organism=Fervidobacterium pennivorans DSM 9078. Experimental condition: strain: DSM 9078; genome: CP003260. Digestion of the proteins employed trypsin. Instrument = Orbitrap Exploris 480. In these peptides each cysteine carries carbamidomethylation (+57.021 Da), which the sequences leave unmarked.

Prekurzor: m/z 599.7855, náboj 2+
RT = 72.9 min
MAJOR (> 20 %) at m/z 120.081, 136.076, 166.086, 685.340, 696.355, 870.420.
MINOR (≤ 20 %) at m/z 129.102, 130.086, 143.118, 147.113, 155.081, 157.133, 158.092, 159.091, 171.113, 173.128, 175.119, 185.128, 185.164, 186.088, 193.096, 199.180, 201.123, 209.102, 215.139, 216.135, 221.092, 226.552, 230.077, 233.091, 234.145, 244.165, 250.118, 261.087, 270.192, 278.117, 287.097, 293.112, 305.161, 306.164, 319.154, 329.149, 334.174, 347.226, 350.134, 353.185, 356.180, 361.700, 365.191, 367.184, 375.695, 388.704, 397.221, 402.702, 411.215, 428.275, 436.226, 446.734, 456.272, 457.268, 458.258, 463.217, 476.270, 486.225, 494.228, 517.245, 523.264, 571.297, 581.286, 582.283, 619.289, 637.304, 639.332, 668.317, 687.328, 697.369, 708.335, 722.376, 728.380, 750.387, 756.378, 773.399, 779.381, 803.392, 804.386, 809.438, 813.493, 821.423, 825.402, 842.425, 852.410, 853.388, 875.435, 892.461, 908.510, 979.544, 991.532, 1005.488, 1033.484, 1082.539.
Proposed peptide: RLWDNANYF
Match confidence: secure, 99%
Other candidates: n/a
Mods: none | Calculated monoisotopic mass: 1197.5567 Da | Precursor error: -0.2 ppm | Intensity explained: 50% | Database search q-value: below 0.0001 | Taxon: Fervidobacterium pennivorans
Peak annotations: 166.086 = y1, 329.149 = y2, 270.192 = b2, 456.272 = b3, 571.297 = b4, 685.340 = b5, 756.378 = b6, 870.420 = b7, 1033.484 = b8, 517.245 = b8(2+), 668.317 = b5-17, 852.410 = b7-18, 853.388 = b7-17, 428.275 = a3, 728.380 = a6, 842.425 = a7, 1005.488 = a8, 158.092 = internal-NA-28, 186.088 = internal-NA, 230.077 = internal-DN, 120.081 = Imm-F, 136.076 = Imm-Y, 159.091 = Imm-W